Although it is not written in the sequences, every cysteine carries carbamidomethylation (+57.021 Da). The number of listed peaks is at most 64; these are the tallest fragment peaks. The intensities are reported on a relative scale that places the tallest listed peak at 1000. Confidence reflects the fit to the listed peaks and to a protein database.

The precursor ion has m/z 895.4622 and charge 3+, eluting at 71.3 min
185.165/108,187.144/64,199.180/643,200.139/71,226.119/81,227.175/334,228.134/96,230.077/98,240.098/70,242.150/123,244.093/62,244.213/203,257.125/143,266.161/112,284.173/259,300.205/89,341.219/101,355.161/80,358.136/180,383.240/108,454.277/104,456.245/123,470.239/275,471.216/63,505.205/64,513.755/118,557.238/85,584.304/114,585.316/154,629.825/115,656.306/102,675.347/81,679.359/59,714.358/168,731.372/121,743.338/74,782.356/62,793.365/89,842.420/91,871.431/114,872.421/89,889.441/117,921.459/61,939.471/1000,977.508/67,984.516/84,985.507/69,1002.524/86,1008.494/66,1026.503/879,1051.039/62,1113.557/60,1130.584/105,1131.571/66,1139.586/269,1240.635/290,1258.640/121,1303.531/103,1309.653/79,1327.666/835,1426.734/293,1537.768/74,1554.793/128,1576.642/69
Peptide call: LLNDQFGTLQQVSTLSPQEMAVHK
Conf.: confident, 99%
Other contenders: none in contention
Modified residues: none
Mass error: +0.3 ppm
Cleavages seen: 20 of 23
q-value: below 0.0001
Protein's organism: Entamoeba histolytica
Neutral mass: 2683.365 Da
Order not fixed by the main ion series: G7-T8, H23-K24
Ion assignments: 199.180 a(2) | 200.139 LN-CO internal | 226.119 PQ internal | 227.175 b(2) | 228.134 LN internal | 230.077 ND internal | 242.150 LQ internal | 244.093 DQ internal | 257.125 QQ internal | 266.161 y(2)-H2O | 284.173 y(2) | 341.219 b(3) | 355.161 PQE internal | 358.136 NDQ internal | 383.240 y(3) | 454.277 y(4) | 456.245 b(4) | 470.239 y(8)++ | 471.216 LNDQ internal | 505.205 NDQF internal | 513.755 y(9)++ | 557.238 PQEMA internal | 584.304 b(5) | 585.316 y(5) | 656.306 PQEMAV internal | 714.358 y(6) | 731.372 b(6) | 842.420 y(7) | 871.431 b(8)-H2O | 872.421 b(8)-NH3 | 889.441 b(8) | 921.459 y(8)-H2O | 939.471 y(8) | 977.508 y(18)++ | 984.516 b(9)-H2O | 985.507 b(9)-NH3 | 1002.524 b(9) | 1008.494 y(9)-H2O | 1026.503 y(9) | 1051.039 y(19)++ | 1113.557 b(10)-NH3 | 1130.584 b(10) | 1139.586 y(10) | 1240.635 y(11) | 1258.640 b(11) | 1309.653 y(12)-H2O | 1327.666 y(12) | 1426.734 y(13) | 1537.768 y(14)-NH3 | 1554.793 y(14)

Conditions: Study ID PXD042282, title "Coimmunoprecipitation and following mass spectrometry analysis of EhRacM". The sample under study is from Entamoeba histolytica HM-1:IMSS. The sample: strain: HM-1:IMSS; material: trophozoites; genotype: empty vector (pEhEx-HA mock); treatment: DSP crosslinking; medium: BIS medium; extract: anti-HA co-immunoprecipitation eluate. enzyme=trypsin. Instrument used: Orbitrap Fusion Lumos.